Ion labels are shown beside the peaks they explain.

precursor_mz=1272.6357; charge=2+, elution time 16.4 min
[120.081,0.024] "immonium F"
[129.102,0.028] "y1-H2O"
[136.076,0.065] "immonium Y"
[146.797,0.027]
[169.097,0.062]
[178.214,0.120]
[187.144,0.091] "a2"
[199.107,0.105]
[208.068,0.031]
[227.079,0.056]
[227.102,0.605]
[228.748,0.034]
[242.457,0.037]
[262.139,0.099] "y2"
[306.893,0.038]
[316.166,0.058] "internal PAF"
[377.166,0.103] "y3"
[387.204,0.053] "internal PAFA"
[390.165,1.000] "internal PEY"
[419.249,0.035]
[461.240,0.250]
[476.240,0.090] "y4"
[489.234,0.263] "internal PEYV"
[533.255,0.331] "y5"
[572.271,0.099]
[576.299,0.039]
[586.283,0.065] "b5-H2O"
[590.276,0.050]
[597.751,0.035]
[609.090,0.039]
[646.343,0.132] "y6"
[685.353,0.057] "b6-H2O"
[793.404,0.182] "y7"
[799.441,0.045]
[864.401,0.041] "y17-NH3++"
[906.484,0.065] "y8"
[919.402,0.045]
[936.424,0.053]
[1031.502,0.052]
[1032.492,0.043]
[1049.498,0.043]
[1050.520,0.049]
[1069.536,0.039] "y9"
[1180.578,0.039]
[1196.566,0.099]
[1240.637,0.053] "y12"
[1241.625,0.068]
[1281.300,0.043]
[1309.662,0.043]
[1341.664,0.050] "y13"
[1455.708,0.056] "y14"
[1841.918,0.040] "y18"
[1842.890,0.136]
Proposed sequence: TIPEYVPAFANTGGGYLFIGVDDK
Confidence: 99%
Alternative assignments: none close
Formula: C119H174N26O36 | Monoisotopic mass: 2543.2584 Da | Error: -0.6 ppm | Bonds covered: 12 of 23 | Measured neutral mass: 2543.257 Da

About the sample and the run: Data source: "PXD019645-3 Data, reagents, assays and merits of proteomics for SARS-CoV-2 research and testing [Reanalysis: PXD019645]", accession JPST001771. Conditions of this sample: material: cells. The peptides come from proteins digested with trypsin. What were the spectra measured on? Orbitrap Fusion Lumos.